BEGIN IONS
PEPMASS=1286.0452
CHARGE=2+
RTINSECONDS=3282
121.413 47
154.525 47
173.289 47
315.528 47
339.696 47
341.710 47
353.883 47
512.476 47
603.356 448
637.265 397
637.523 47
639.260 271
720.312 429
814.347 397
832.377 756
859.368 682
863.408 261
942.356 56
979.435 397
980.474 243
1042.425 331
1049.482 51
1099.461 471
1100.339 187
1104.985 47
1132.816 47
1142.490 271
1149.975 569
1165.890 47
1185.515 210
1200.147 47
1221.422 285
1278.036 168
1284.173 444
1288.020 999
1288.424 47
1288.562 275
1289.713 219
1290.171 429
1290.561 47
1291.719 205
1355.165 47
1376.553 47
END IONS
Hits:
  LC(cam)TNPC(cam)IYYDEYTDC(cam)SLEVR (60%)
Precursor neutral mass: 2570.076 Da
Marked peaks:
- 603.36: y5
- 859.37: b7
- 979.44: y8
- 1185.52: b9

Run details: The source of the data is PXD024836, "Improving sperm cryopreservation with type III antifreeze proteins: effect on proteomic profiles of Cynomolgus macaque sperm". The sample: organism: Macaca fascicularis; material: sperm. The peptides result from digestion with trypsin. Instrument | timsTOF Pro.